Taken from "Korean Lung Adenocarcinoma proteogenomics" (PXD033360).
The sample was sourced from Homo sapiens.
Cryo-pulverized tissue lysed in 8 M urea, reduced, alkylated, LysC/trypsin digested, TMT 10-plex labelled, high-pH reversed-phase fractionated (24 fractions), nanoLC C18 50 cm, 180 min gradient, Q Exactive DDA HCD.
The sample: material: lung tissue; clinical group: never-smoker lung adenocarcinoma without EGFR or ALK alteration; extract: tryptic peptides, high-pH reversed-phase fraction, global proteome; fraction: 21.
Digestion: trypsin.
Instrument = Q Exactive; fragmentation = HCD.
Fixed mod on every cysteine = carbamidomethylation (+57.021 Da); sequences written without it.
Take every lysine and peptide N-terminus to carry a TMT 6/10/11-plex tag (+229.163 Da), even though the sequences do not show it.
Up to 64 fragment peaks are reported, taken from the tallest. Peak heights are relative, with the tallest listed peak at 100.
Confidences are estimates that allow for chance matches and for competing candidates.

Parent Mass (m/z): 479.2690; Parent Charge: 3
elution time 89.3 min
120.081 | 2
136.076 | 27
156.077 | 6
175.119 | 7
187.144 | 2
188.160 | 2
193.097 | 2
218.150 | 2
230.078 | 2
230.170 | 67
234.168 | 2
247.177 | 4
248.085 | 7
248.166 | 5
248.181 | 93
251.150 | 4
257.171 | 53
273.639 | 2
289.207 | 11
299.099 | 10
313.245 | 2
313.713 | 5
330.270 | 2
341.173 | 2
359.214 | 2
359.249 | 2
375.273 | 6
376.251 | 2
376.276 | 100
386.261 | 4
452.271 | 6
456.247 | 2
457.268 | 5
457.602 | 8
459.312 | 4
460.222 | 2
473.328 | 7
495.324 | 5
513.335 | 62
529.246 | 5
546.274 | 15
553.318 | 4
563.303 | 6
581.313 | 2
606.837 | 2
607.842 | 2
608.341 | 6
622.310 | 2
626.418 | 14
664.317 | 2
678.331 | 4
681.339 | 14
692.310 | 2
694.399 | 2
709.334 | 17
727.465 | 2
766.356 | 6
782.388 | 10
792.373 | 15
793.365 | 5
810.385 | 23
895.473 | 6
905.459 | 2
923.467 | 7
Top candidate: NDSYTLHK
Confidence: confident
Alternative assignments: -
Mods: only the fixed ones; Chemical formula: C58[13C]8H104N14[15N]2O19; Intensity explained: 64%; Source protein: 26S proteasome regulatory subunit 8 (PSMC5, P62195); Order not fixed by the main ion series: N1-S3
Ion assignments:
ion	m/z
y1+	376.276
tag ion	230.170
y2+	513.335
y2++	257.171
Y immonium	136.076
b5+	810.385
b4+	709.334
b3+	546.274
b5-H2O+	792.373
a4+	681.339
y3+	626.418
a5+	782.388
b6+	923.467
a6+	895.473
y3++	313.713
y2-H2O+	495.324
b3-NH3+	529.246
int LH	251.150
b4-NH3+	692.310
y4+	727.465
y1-NH3+	359.249
b6-H2O+	905.459